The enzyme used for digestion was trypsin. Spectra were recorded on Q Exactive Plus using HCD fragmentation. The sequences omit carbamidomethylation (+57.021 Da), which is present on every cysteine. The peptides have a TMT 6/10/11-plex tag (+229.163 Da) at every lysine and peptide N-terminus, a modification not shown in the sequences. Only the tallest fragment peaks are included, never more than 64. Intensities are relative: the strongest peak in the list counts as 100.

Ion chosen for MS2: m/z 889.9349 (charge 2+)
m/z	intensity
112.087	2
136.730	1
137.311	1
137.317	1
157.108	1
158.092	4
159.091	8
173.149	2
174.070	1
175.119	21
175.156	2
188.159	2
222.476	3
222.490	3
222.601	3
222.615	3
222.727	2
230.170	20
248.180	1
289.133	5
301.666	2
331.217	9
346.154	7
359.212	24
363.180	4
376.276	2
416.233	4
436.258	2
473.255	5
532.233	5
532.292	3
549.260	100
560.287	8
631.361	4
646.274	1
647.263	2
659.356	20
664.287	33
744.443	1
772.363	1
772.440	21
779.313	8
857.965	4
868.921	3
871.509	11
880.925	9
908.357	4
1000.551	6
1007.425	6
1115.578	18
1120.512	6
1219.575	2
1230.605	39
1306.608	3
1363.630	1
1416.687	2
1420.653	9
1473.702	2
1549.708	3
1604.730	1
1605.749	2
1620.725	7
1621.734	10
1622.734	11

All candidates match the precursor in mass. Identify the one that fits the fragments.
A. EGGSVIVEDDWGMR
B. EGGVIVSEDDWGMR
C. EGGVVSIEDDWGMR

Select A (EGGSVIVEDDWGMR).

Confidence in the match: 0.99
Interpreted peaks:
ion	m/z
R-NH3 immonium	112.087
y1-H2O	157.108
y1-NH3	158.092
W immonium	159.091
y1	175.119
intact tag	230.170
y2-NH3	289.133
a1	331.217
y3-NH3	346.154
b1	359.212
y3	363.180
b2	416.233
b3	473.255
y4-NH3	532.233
a4	532.292
y4	549.260
b4	560.287
a5	631.361
y5-H2O	646.274
y5-NH3	647.263
b5	659.356
y5	664.287
a6	744.443
b6	772.440
y6	779.313
b7	871.509
prec-H2O^2	880.925
y7	908.357
b8	1000.551
y8	1007.425
b9	1115.578
y9	1120.512
y10	1219.575
b10	1230.605
y11	1306.608
y12	1363.630
b11	1416.687
y13	1420.653
b12	1473.702